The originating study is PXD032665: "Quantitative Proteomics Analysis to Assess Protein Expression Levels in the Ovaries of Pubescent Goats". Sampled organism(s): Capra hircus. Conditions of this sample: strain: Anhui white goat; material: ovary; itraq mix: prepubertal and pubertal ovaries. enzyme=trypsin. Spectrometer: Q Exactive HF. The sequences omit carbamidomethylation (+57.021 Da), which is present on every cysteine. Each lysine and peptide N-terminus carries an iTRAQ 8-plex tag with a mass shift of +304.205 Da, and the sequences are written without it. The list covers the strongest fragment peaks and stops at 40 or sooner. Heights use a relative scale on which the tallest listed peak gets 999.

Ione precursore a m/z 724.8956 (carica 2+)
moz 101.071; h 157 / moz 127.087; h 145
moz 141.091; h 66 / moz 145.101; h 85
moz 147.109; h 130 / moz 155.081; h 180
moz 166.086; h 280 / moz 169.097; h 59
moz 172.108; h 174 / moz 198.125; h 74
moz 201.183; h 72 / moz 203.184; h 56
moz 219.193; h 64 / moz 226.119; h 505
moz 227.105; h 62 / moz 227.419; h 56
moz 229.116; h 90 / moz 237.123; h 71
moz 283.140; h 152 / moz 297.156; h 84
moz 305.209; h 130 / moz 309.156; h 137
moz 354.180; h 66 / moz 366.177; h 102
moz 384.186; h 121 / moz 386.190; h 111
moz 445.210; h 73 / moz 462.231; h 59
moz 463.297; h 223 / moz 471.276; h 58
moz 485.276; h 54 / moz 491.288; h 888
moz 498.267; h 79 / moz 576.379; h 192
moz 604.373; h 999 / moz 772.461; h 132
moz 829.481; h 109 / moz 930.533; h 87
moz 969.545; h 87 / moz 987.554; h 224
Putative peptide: WLPAGTGPQAF
Probability: 99%
Alternative assignments: none
Theoretical neutral mass: 1447.7767 Da | Protein: Vasodilator stimulated phosphoprotein (VASP, A0A8C2RWY1) | Location: 23-33 | Organism: Capra hircus | Precursor neutral mass: 1447.777 Da | Specificity: one end was not made by the enzyme | Order not fixed by the main ion series: P3-A4, P8-Q9
Assignments:
y1 166.086
y2 237.123
y4 462.231
b1 491.288
b2 604.373
b4 772.461
b5 829.481
b6 930.533
b7 987.554
y4-17 445.210
b7-18 969.545
a1 463.297
a2 576.379
internal GP-28 127.087
internal GP 155.081
internal PA 169.097
internal PQ-28 198.125
internal PQ 226.119
internal GPQ 283.140
internal PQA 297.156
internal TGPQ 384.186
immonium Q 101.071
whole tag 305.209